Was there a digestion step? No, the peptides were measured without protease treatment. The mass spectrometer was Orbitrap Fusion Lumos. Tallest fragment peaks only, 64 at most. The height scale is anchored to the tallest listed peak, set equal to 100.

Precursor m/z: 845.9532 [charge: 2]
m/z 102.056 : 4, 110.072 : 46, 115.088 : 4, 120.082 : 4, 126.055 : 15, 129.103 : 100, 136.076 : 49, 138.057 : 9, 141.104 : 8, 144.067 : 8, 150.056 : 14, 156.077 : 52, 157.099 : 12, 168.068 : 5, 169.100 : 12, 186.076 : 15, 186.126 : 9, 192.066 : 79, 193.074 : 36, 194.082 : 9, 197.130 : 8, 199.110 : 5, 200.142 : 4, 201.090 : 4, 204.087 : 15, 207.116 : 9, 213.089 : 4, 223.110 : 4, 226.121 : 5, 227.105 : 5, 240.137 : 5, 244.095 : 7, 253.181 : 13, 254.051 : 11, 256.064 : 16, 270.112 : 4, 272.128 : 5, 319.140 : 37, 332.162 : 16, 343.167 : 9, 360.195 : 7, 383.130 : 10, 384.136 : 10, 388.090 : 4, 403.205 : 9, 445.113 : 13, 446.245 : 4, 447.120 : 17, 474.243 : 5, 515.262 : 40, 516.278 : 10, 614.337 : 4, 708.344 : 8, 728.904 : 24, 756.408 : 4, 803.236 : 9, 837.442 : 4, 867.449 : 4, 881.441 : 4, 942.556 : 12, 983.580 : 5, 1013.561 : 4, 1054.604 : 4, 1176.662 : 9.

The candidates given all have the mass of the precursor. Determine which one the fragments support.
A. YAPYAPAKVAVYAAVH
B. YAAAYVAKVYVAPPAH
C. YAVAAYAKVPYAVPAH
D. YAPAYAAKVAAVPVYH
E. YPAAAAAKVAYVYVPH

D; YAPAYAAKVAAVPVYH. b and y ions matched in the spectrum: 3 for A, 2 for B, 2 for C, 12 for D and 7 for E.

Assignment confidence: 99%
Peak annotations:
156.077 y1
319.140 y2
515.262 y4
614.337 y5
756.408 y7
983.580 y9
1054.604 y10
728.904 y14²⁺
332.162 b3
403.205 b4
708.344 b7
1176.662 b12
207.116 a2
837.442 precursor-NH3²⁺
240.137 int. APA
360.195 int. PVY
110.072 imm. H
136.076 imm. Y